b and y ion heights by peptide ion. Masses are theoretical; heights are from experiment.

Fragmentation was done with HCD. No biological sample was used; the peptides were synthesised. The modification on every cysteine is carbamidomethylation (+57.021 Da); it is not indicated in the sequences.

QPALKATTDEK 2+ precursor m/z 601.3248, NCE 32
147.1128; 29% y1,
276.1554; 100% y2,
391.1823; 8% y3,
453.2505; 8% y8^2,
488.7691; 12% y9^2,
492.2300; 8% y4,
528.2720; 8% b10^2,
537.2955; 12% y10^2,
664.3148; 58% y6,
792.4098; 42% y7,
905.4938; 8% y8,
976.5309; 29% y9

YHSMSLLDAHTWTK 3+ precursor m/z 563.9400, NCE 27
147.1128; 18% y1,
248.1605; 8% y2,
301.1295; 100% b2,
336.6768; 14% y5^2,
372.1954; 43% y6^2,
388.1616; 10% b3,
429.7089; 10% y7^2,
434.2398; 10% y3,
486.2509; 12% y8^2,
535.2875; 24% y4,
542.7929; 6% y9^2,
578.2662; 6% b10^2,
586.3090; 20% y10^2,
606.2341; 6% b5,
628.7900; 4% b11^2,
651.8292; 10% y11^2,
672.3464; 20% y5,
695.3452; 100% y12^2,
719.3181; 22% b6,
743.3835; 16% y6,
763.8746; 16% y13^2,
772.3536; 4% b13^2,
832.4022; 4% b7,
858.4105; 41% y7,
947.4291; 12% b8,
971.4945; 24% y8,
1018.4662; 6% b9,
1084.5786; 6% y9,
1171.6106; 16% y10

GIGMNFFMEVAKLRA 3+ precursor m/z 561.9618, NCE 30
171.1128; 14% b2,
228.1343; 13% b3,
246.1561; 4% y2,
359.2401; 5% y3,
393.7452; 1% y7^2,
459.2655; 5% y8^2,
487.3351; 7% y4,
532.7997; 16% y9^2,
558.3722; 13% y5,
606.3339; 20% y10^2,
657.4406; 10% y6,
663.3553; 39% y11^2,
728.8756; 8% y12^2,
757.3864; 100% y13^2,
786.4832; 15% y7,
917.5237; 23% y8,
1064.5922; 17% y9,
1211.6605; 4% y10,
1325.7035; 2% y11

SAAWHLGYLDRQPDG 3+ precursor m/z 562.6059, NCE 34
159.0764; 88% b2,
191.0663; 7% y2,
230.1135; 10% b3,
288.1190; 31% y3,
344.1565; 2% y6^2,
362.1823; 2% b7^2,
416.1776; 3% y4,
553.2518; 11% b5,
572.2787; 33% y5,
635.8200; 64% b11^2,
666.3358; 9% b6,
687.3057; 62% y6,
699.8493; 5% b12^2,
723.3573; 15% b7,
728.8521; 9% y12^2,
764.3706; 17% y13^2,
799.8892; 4% y14^2,
800.3897; 43% y7,
886.4206; 12% b8,
963.4531; 15% y8,
1020.4745; 100% y9,
1133.5586; 63% y10,
1270.6327; 11% b11

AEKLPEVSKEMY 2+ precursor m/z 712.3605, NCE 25
182.0812; 9% y1,
201.0870; 4% b2,
313.1216; 5% y2,
329.1819; 15% b3,
442.2660; 52% b4,
556.3033; 4% b10^2,
570.2592; 3% y4,
612.3207; 15% y10^2,
621.8235; 14% b11^2,
657.2913; 9% y5,
756.3597; 6% y6,
767.4298; 7% b7,
982.4550; 100% y8,
1095.5391; 16% y9

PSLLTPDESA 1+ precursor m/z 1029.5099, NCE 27
185.0921; 10% b2,
298.1761; 23% b3,
411.2602; 16% b4,
512.3079; 43% b5,
518.2093; 100% y5,
619.2570; 45% y6,
724.3876; 8% b7,
732.3410; 6% y7,
853.4302; 12% b8,
940.4622; 9% b9

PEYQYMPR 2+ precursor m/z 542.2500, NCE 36
175.1190; 10% y1,
227.1026; 60% b2,
272.1717; 27% y2,
390.1660; 9% b3,
403.2122; 13% y3,
518.2245; 5% b4,
566.2755; 44% y4,
694.3341; 37% y5,
857.3975; 100% y6,
986.4400; 66% y7

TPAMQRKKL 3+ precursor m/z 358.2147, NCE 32
132.1019; 13% y1,
199.1077; 7% b2,
260.1969; 19% y2,
270.1448; 2% b3,
388.2918; 7% y3,
402.2496; 43% y6^2,
437.7682; 100% y7^2,
486.2946; 41% y8^2,
544.3929; 13% y4,
672.4515; 47% y5,
803.4920; 68% y6,
874.5291; 77% y7

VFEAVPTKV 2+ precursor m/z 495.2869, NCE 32
118.0863; 1% y1,
222.6445; 1% y4^2,
246.1812; 21% y2,
247.1441; 27% b2,
347.2289; 6% y3,
376.1867; 8% b3,
444.2816; 100% y4,
445.7527; 2% y8^2,
447.2238; 11% b4,
543.3501; 11% y5,
614.3872; 13% y6,
743.4298; 26% y7,
890.4982; 9% y8

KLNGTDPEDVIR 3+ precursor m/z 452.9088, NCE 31
175.1190; 25% y1,
242.1863; 4% b2,
288.2030; 25% y2,
315.1663; 1% b6^2,
356.2292; 3% b3,
363.6927; 4% b7^2,
364.7005; 60% y6^2,
387.2714; 32% y3,
413.2507; 3% b4,
422.2140; 2% y7^2,
502.2984; 100% y4,
514.2984; 8% b5,
629.3253; 89% b6,
631.3409; 38% y5,
726.3781; 7% b7,
728.3937; 24% y6,
843.4207; 1% y7,
855.4207; 3% b8,
970.4476; 3% b9

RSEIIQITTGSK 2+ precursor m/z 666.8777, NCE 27
291.1663; 50% y3,
392.2140; 50% y4,
493.2617; 100% y5,
727.4097; 50% b6,
840.4938; 100% b7,
941.5414; 50% b8

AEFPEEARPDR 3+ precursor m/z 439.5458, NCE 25
175.1190; 4% y1,
201.0870; 23% b2,
307.6721; 3% y5^2,
348.1554; 1% b3,
372.1934; 2% y6^2,
436.7147; 4% y7^2,
485.2411; 80% y8^2,
558.7753; 100% y9^2,
623.2966; 10% y10^2

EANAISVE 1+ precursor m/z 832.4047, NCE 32
148.0604; 4% y1,
201.0870; 7% b2,
247.1288; 6% y2,
315.1299; 68% b3,
334.1609; 3% y3,
386.1670; 100% b4,
499.2511; 12% b5,
586.2831; 4% b6